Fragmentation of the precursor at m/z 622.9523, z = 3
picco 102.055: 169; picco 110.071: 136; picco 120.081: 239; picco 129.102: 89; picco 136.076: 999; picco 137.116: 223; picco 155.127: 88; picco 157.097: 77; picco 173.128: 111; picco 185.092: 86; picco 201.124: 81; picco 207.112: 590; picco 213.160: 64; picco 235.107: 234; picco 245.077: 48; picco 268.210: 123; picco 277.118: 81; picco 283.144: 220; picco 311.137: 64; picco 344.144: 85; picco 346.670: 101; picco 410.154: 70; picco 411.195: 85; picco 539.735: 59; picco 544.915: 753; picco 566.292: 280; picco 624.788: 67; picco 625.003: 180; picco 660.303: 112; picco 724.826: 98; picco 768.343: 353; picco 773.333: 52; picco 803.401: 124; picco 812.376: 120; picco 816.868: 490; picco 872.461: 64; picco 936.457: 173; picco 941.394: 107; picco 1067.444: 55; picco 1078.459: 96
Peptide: YAPSEAGLHEMDIRYD
Estimated confidence: very strong, 99%
Modified residues: none
Theoretical neutral mass: 1865.8254 Da
Mass error: +5.2 ppm
Bonds covered: 8 of 15
Source protein: Filamin-A (FLNA, P21333)
Protein positions: 1832-1847
Species: Homo sapiens
Precursor neutral mass: 1865.835 Da
Order taken from the database: Y1-A2, G7-L8, E10-D12, I13-D16
Matched peaks:
- immonium E, 102.055
- immonium H, 110.071
- immonium Y, 136.076
- internal PS-28, 157.097
- internal PS, 185.092
- a2, 207.112
- b2, 235.107
- y8^2+, 539.735
- y14^3+, 544.915
- y4, 566.292
- y10^2+, 624.788
- y11^2+, 660.303
- y12^2+, 724.826
- y13^2+, 768.343
- y14^2+, 816.868
- y7, 941.394
- y8, 1078.459

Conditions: Species of origin: Homo sapiens. Sample details: material: prostate tissue (FFPE radical prostatectomy); extract: whole cell protein extract, SAX fractionated; method: Super-SILAC spike-in reference, Q Exactive. The technique used to fragment the peptides was HCD.